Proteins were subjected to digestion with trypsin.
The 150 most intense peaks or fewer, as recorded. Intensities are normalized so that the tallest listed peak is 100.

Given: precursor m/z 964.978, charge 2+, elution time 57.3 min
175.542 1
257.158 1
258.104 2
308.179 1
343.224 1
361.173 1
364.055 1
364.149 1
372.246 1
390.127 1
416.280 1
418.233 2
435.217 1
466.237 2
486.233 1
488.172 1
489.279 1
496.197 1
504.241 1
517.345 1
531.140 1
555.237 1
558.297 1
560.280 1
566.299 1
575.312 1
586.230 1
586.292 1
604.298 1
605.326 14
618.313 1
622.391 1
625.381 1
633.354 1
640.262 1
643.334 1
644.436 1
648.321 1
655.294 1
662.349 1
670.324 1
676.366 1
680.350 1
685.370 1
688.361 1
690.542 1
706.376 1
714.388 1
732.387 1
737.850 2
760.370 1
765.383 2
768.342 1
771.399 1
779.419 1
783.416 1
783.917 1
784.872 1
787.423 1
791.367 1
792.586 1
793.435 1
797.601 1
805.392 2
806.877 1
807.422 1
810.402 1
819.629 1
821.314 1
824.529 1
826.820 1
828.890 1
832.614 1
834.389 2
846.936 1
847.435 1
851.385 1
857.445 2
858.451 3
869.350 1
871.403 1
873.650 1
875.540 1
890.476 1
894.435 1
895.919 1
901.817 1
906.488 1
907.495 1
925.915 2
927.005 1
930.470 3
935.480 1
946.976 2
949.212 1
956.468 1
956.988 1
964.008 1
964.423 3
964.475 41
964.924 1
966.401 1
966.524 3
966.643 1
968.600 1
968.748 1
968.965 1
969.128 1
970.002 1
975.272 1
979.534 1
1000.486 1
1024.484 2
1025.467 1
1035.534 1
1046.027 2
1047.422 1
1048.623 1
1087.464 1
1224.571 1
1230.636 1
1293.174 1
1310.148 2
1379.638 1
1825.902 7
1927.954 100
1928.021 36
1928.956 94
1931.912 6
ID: SEFKLTTVEEFEAATAR
Estimated confidence: highly likely
Runners-up: nothing close
Mods: none
Monoisotopic mass: 1927.9527 Da
Matched intensity: 29%
Cleavages seen: 10 of 16
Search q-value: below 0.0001
Observed mass: 1927.941 Da
Labelled peaks: 364.149 b3, 418.233 y4, 489.279 y5, 605.326 b5, 618.313 y6, 688.361 b6-H2O, 706.376 b6, 765.383 y7, 783.416 y14^2, 783.917 y14^2 13C, 807.422 b7, 894.435 y8, 906.488 b8, 907.495 b8 13C, 956.468 precursor-NH3^2, 1035.534 b9, 1928.956 precursor